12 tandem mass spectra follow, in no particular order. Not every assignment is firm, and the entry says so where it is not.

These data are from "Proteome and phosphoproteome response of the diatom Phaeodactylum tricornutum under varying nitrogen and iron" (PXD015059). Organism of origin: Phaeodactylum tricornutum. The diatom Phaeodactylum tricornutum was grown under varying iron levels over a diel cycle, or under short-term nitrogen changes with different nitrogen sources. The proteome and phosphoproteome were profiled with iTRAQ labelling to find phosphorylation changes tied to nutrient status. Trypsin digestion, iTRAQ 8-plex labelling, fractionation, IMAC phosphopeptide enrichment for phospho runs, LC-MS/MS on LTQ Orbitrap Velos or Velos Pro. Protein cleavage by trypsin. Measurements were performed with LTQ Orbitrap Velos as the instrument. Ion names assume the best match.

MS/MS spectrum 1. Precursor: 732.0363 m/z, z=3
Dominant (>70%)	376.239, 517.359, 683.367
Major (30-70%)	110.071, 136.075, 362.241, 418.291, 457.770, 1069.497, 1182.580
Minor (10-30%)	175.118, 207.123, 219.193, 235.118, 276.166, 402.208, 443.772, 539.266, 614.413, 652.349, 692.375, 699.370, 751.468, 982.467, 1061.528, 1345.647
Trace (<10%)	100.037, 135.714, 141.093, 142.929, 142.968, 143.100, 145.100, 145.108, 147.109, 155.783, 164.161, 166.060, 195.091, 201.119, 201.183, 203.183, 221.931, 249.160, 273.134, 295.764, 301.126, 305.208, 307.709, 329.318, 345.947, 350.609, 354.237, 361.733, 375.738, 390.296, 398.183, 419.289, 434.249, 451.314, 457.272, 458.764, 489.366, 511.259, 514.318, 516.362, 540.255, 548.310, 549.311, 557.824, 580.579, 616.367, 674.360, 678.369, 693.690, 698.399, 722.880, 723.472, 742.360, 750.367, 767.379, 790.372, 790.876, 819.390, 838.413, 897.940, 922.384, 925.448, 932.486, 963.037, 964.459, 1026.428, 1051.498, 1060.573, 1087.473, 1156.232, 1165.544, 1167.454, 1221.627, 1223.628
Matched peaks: 175.118 is y1 +R, 276.166 is y2 +T, 1167.454 is y11, 418.291 is b1 +[+304.2054]-L, 517.359 is b2 +V, 614.413 is b3 +P, 751.468 is b4 +H, 376.239 is b4 2+, 457.770 is b5 2+ +Y, 514.318 is b6 2+ +I, 557.824 is b7 2+ +S, 722.880 is b11 2+, 402.208 is y4-H3PO4, 539.266 is y5-H3PO4, 652.349 is y6-H3PO4, 767.379 is y7-H3PO4, 838.413 is y8-H3PO4, 925.448 is y9-H3PO4, 982.467 is y10-H3PO4, 1069.497 is y11-H3PO4, 1182.580 is y12-H3PO4, 1345.647 is y13-H3PO4, 790.372 is y15-H3PO4 2+, 390.296 is a1, 489.366 is a2, 723.472 is a4, 699.370 is parent-H3PO4 3+, 207.123 is int PH-CO, 235.118 is int PH, 273.134 is int HY-CO, 301.126 is int HY, 511.259 is int PHYI, 110.071 is Imm-H, 136.075 is Imm-Y, 305.208 is tag ion, 790.876 is y15-H3PO4 2+ M+1
Possible sequences:
1. [+304.2054]-LVPHYISGSADLHGS[+79.9663]TR, good

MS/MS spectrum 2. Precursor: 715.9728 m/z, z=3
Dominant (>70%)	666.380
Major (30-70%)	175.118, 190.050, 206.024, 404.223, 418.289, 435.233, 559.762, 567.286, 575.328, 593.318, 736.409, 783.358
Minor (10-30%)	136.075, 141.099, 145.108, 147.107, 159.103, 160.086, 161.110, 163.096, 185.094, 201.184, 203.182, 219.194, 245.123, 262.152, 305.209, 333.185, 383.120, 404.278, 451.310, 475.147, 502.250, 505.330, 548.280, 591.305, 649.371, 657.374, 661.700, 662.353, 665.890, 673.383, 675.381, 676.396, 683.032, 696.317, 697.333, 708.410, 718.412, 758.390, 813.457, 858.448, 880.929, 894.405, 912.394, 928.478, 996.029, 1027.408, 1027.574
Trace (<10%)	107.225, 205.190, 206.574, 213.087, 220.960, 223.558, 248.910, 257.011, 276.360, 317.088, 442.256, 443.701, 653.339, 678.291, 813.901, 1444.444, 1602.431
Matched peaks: 175.118 is y1 +R, 262.152 is y2 +S, 333.185 is y3 +A, 404.223 is y4 +A, 567.286 is y5 +Y, 696.317 is y6 +E, 783.358 is y7 +S, 912.394 is y8 +E, 1027.408 is y9 +D, 418.289 is b1 +[+304.2054]-L, 505.330 is b2 +S, 649.371 is b4 +SG, 736.409 is b5 +S, 245.123 is y2-NH3, 894.405 is y8-H2O, 708.410 is a5, 136.075 is Imm-Y, 305.209 is tag ion
Possible sequences:
1. [+304.2054]-LSSGSTS[+79.9663]DDESEYAASR, fair
2. [+304.2054]-LSSGST[+79.9663]SDDESEYAASR, speculative
Too few site-determining ions to place the modification firmly.

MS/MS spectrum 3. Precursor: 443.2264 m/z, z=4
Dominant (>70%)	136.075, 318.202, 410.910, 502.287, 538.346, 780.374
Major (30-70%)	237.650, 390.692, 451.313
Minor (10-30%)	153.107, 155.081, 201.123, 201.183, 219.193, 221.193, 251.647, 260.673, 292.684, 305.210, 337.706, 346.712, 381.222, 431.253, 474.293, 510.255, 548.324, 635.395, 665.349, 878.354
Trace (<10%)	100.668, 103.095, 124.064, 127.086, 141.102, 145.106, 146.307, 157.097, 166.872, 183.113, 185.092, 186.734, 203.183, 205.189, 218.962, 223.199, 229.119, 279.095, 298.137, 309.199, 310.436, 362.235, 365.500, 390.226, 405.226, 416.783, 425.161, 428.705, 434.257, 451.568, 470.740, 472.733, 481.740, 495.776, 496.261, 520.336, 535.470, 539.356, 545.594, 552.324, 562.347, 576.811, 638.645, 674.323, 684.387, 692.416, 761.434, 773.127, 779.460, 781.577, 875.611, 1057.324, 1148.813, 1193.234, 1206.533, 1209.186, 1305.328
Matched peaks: 451.313 is y1 +K[+304.2054], 538.346 is y2 +S, 635.395 is y3 +P, 318.202 is y3 2+, 692.416 is y4 +G, 346.712 is y4 2+, 779.460 is y5 +S, 390.226 is y5 2+, 362.235 is b1 +[+304.2054]-G, 878.354 is b5, 520.336 is y2-H2O, 260.673 is y2-H2O 2+, 309.199 is y3-H2O 2+, 337.706 is y4-H2O 2+, 761.434 is y5-H2O, 381.222 is y5-H2O 2+, 495.776 is y7-NH3 2+, 576.811 is y8-H2O 2+, 431.253 is b2-H3PO4, 502.287 is b3-H3PO4, 665.349 is b4-H3PO4, 780.374 is b5-H3PO4, 127.086 is int GP-CO, 155.081 is int GP, 157.097 is int PS-CO, 185.092 is int PS, 201.123 is int LS, 279.095 is int YD, 136.075 is Imm-Y, 305.210 is tag ion
Possible sequences:
1. [+304.2054]-GS[+79.9663]AYDLSGPSK[+304.2054], firm

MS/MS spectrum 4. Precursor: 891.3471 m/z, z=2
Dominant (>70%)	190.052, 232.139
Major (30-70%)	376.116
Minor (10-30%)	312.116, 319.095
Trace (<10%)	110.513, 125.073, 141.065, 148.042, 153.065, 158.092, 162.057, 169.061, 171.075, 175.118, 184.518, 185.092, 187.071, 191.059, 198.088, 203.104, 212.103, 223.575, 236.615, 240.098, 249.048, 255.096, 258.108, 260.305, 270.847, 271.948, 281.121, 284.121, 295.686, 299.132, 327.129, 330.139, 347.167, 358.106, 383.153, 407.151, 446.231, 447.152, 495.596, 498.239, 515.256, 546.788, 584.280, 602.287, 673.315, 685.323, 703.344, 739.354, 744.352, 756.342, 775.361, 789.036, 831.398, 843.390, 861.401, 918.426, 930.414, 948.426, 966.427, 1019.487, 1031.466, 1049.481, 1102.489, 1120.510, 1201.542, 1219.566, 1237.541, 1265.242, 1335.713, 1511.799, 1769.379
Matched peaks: 175.118 is y1 +R, 232.139 is y2 +G, 347.167 is y3 +D, 446.231 is y4 +V, 190.052 is b1 +[+42.0106]-M[+15.9949], 319.095 is b2 +E, 376.116 is b3 +G, 447.152 is b4 +A, 158.092 is y1-NH3, 330.139 is y3-NH3, 515.256 is y5-H3PO4, 602.287 is y6-H3PO4, 861.401 is y9-H3PO4, 948.426 is y10-H3PO4, 1049.481 is y11-H3PO4, 255.096 is b2-CH4SO, 312.116 is b3-CH4SO, 358.106 is b3-H2O, 383.153 is b4-CH4SO, 162.057 is a1, 169.061 is int EG-H2O, 187.071 is int EG, 240.098 is int EGA-H2O, 258.108 is int EGA
Possible sequences:
1. [+42.0106]-M[+15.9949]EGASTTSSATSS[+79.9663]VDGR, good
2. [+42.0106]-M[+15.9949]EGASTTSSATS[+79.9663]SVDGR, speculative
Too few site-determining ions to place the modification firmly.

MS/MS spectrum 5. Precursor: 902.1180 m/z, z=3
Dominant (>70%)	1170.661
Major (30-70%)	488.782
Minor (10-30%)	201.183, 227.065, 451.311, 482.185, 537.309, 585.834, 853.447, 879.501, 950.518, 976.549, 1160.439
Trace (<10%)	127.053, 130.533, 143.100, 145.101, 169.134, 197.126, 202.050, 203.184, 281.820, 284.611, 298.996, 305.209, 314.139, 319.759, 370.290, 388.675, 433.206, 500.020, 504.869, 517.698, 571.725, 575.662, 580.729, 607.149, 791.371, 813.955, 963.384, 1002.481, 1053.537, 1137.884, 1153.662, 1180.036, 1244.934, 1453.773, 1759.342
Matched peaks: 879.501 is y9, 976.549 is y10 +P, 488.782 is y10 2+, 537.309 is y11 2+ +P, 1170.661 is y12 +P, 585.834 is y12 2+, 963.384 is b5, 169.134 is int VP-CO, 197.126 is int VP
Possible sequences:
1. [+304.2054]-T[+79.9663]M[+15.9949]TNDAGSVASVPPPPVISGGPPR, tentative
2. [+304.2054]-TM[+15.9949]T[+79.9663]NDAGSVASVPPPPVISGGPPR, speculative
Too few site-determining ions to place the modification firmly.

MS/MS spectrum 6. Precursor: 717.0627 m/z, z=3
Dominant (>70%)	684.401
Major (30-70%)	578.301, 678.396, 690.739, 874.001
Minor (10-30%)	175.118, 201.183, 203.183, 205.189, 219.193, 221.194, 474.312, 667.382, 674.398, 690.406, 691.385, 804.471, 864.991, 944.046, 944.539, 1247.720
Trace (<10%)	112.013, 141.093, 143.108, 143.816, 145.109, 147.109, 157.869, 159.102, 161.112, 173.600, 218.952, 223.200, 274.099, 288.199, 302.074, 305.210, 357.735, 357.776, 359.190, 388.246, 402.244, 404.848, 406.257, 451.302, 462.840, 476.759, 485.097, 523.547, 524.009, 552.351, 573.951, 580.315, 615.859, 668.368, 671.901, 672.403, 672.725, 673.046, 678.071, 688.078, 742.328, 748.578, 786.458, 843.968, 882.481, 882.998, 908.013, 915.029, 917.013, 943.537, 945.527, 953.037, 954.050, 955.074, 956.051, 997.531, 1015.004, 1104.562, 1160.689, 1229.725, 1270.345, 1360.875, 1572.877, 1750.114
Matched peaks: 175.118 is y1 +R, 288.199 is y2 +I, 402.244 is y3 +N, 474.312 is y5 2+ +LK[+304.2054], 786.458 is y11 2+, 843.968 is y12 2+ +D, 406.257 is b1 +[+304.2054]-T, 578.301 is b3 +GD, 691.385 is b4 +I, 804.471 is b5 +L, 552.351 is y7-H3PO4 2+, 1160.689 is y8-H3PO4, 1247.720 is y9-H3PO4, 1104.562 is b9-H3PO4, 684.401 is parent-H3PO4 3+, 305.210 is tag ion
Possible sequences:
1. [+304.2054]-TGDILSGSS[+79.9663]LK[+304.2054]NIR, tentative
2. [+304.2054]-TGDILSGS[+79.9663]SLK[+304.2054]NIR, speculative
3. [+304.2054]-TGDILS[+79.9663]GSSLK[+304.2054]NIR, speculative
Too few site-determining ions to place the modification firmly.

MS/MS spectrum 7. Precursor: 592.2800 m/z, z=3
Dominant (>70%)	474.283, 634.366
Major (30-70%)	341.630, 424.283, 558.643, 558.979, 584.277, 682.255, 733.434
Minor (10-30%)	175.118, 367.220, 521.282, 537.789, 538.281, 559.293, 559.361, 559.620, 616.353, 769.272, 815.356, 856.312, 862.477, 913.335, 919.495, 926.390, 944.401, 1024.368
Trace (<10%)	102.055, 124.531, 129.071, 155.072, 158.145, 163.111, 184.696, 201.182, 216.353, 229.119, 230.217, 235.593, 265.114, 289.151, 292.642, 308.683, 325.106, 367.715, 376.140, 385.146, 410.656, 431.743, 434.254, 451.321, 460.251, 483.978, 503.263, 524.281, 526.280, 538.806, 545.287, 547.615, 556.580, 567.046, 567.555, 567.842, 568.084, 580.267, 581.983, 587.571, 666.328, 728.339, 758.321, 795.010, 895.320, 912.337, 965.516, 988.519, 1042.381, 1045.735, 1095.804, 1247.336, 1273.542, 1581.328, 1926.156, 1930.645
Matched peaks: 175.118 is y1 +R, 682.255 is y6, 341.630 is y6 2+, 769.272 is y7 +S, 385.146 is y7 2+, 856.312 is y8 +S, 913.335 is y9 +G, 1042.381 is y10 +E, 434.254 is b1 +[+304.2054]-E, 521.282 is b2 +S, 634.366 is b3 +L, 733.434 is b4 +V, 862.477 is b5 +E, 919.495 is b6 +G, 584.277 is y6-H3PO4, 292.642 is y6-H3PO4 2+, 376.140 is y7-H2O 2+, 815.356 is y9-H3PO4, 895.320 is y9-H2O, 944.401 is y10-H3PO4, 1024.368 is y10-H2O, 616.353 is b3-H2O, 988.519 is b7-H2O, 559.620 is parent-H3PO4 3+, 229.119 is int VE, 102.055 is Imm-E
Possible sequences:
1. [+304.2054]-ESLVEGSSPAS[+79.9663]GDR, firm

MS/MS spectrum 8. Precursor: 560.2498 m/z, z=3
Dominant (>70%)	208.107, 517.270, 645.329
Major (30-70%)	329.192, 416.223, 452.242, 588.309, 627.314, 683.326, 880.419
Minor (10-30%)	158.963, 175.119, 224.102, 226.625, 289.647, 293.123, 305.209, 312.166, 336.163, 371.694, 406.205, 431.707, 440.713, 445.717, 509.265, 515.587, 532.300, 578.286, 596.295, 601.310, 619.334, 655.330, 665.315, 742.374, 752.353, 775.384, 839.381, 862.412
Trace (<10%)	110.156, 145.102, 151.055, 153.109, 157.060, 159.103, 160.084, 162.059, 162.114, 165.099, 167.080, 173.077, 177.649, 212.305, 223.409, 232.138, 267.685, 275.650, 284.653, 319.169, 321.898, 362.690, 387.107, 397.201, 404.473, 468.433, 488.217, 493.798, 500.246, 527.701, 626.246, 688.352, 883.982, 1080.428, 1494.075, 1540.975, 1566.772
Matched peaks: 175.119 is y1 +R, 232.138 is y2 +G, 329.192 is y3 +P, 165.099 is y3 2+, 416.223 is y4 +S, 517.270 is y5 +T, 588.309 is y6 +A, 645.329 is y7 +G, 742.374 is y8 +P, 371.694 is y8 2+, 452.242 is b1 +[+304.2054]-M[+15.9949], 509.265 is b2 +G, 596.295 is b3 +S, 683.326 is b4 +S, 312.166 is y3-NH3, 500.246 is y5-NH3, 627.314 is y7-H2O, 362.690 is y8-H2O 2+, 406.205 is y9-H3PO4 2+, 532.300 is b3-CH4SO, 578.286 is b3-H2O, 619.334 is b4-CH4SO, 665.315 is b4-H2O, 752.353 is b5-H2O, 839.381 is b6-H3PO4, 655.330 is a4, 305.209 is tag ion
Possible sequences:
1. [+304.2054]-M[+15.9949]GSSSS[+79.9663]PGATSPGR, good

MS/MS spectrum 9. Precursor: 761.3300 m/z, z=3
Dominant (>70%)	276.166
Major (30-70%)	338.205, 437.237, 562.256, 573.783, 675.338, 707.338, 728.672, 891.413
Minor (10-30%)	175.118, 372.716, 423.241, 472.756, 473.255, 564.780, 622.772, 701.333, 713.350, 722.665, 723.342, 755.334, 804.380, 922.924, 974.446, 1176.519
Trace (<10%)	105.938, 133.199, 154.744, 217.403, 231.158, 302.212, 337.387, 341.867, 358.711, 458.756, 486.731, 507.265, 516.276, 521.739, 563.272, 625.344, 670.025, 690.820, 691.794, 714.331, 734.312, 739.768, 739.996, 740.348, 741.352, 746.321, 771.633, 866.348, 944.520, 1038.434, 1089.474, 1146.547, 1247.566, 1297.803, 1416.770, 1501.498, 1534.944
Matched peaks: 175.118 is y1 +R, 276.166 is y2 +T, 562.256 is y5 +GND, 675.338 is y6 +L, 804.380 is y7 +E, 891.413 is y8 +S, 1038.434 is y9 +M[+15.9949], 231.158 is b1 2+ +[+304.2054]-R, 338.205 is b3 2+ +VD, 521.739 is b6 2+ +S[+79.9663]EA, 622.772 is b8 2+ +SD, 974.446 is y9-CH4SO, 1089.474 is y10-CH4SO, 372.716 is b4-H3PO4 2+, 437.237 is b5-H3PO4 2+, 472.756 is b6-H3PO4 2+, 516.276 is b7-H3PO4 2+, 1146.547 is b8-H3PO4, 573.783 is b8-H3PO4 2+, 690.820 is b10-H3PO4 2+, 728.672 is parent-H3PO4 3+, 739.996 is parent-CH4SO 3+, 755.334 is parent-H2O 3+, 473.255 is b6-H3PO4 2+ M+1
Possible sequences:
1. [+304.2054]-RVDS[+79.9663]EASDM[+15.9949]SELGNDTR, firm

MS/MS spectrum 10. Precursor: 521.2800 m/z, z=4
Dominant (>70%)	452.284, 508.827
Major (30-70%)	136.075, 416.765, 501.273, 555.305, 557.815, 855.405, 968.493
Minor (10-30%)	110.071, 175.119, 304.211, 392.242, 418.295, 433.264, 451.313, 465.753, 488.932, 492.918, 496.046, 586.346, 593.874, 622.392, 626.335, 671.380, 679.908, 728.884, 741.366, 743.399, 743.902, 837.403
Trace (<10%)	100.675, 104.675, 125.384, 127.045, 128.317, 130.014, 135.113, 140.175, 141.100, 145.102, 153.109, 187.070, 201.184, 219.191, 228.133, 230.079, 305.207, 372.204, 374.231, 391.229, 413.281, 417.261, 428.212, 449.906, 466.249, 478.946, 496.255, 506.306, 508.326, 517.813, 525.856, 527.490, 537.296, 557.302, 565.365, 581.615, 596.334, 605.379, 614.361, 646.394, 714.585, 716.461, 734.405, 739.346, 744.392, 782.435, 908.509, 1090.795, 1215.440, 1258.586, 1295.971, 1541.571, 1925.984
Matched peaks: 175.119 is y1 +R, 304.211 is y2 2+ +K[+304.2054], 465.753 is y5 2+ +GVS[+79.9663], 501.273 is y6 2+ +A, 557.815 is y7 2+ +L, 614.361 is y8 2+ +L, 671.380 is y10 2+ +GG, 728.884 is y11 2+ +D, 392.242 is b1 +[+304.2054]-S, 555.305 is b2 +Y, 626.335 is b3 +A, 741.366 is b4 +D, 855.405 is b6 +GG, 968.493 is b7 +L, 416.765 is y5-H3PO4 2+, 452.284 is y6-H3PO4 2+, 508.827 is y7-H3PO4 2+, 565.365 is y8-H3PO4 2+, 593.874 is y9-H3PO4 2+, 622.392 is y10-H3PO4 2+, 679.908 is y11-H3PO4 2+, 537.296 is b2-H2O, 837.403 is b6-H2O, 187.070 is int AD, 228.133 is int GGL, 136.075 is Imm-Y
Possible sequences:
1. [+304.2054]-SYADGGLLAGVS[+79.9663]K[+304.2054]R, firm

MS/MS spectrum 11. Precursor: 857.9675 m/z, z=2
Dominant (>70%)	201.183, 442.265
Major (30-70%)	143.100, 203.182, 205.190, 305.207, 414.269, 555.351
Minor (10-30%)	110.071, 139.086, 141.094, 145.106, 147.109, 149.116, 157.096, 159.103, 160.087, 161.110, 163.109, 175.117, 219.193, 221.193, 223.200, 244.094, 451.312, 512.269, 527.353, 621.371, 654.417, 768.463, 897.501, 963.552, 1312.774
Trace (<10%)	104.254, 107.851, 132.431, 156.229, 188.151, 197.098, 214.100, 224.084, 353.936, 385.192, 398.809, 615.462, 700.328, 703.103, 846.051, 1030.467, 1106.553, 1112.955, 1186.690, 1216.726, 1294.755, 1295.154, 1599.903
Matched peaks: 451.312 is y1 +K[+304.2054], 442.265 is b1 +[+304.2054]-H, 555.351 is b2 +L, 654.417 is b3 +V, 768.463 is b4 +N, 897.501 is b5 +E, 621.371 is y3-H3PO4, 414.269 is a1, 527.353 is a2, 110.071 is Imm-H, 305.207 is tag ion
Possible sequences:
1. [+304.2054]-HLVNEVS[+79.9663]TK[+304.2054], tentative
2. [+304.2054]-HLVNEVST[+79.9663]K[+304.2054], tentative
Too few site-determining ions to place the modification firmly.

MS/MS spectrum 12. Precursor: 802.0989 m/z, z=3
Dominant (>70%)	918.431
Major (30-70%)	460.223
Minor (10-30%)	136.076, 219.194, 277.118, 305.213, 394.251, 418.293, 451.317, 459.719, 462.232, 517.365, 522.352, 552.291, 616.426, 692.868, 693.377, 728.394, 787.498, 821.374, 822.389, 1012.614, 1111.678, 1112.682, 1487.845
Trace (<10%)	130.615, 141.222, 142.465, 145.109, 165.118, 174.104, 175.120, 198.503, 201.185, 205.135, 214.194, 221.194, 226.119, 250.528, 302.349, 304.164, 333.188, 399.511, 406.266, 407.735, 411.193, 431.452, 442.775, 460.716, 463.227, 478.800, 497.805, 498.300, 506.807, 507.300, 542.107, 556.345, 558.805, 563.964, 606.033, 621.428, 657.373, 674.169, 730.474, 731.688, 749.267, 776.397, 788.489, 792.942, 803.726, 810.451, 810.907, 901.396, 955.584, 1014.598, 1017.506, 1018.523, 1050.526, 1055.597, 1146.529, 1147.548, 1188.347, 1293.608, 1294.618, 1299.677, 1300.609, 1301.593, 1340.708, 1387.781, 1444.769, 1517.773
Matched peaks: 175.120 is y1 +R, 333.188 is y3 +GT, 462.232 is y4 +E, 821.374 is y7 +PFD, 411.193 is y7 2+, 918.431 is y8 +P, 459.719 is y8 2+, 1017.506 is y9 +V, 1146.529 is y10 +E, 1293.608 is y11 +F, 418.293 is b1 +[+304.2054]-I, 517.365 is b2 +V, 616.426 is b3 +V, 730.474 is b4 +N, 787.498 is b5 +G, 955.584 is b7 +PA, 1012.614 is b8 +G, 1111.678 is b9 +V, 1387.781 is b11 +FE, 901.396 is y8-NH3, 226.119 is int GPA, 304.164 is int GVF, 305.213 is tag ion, 1112.682 is b9 M+1, 1294.618 is y11 M+1
Possible sequences:
1. [+304.2054]-IVVNGPAGVFEVPPFDEGTR, firm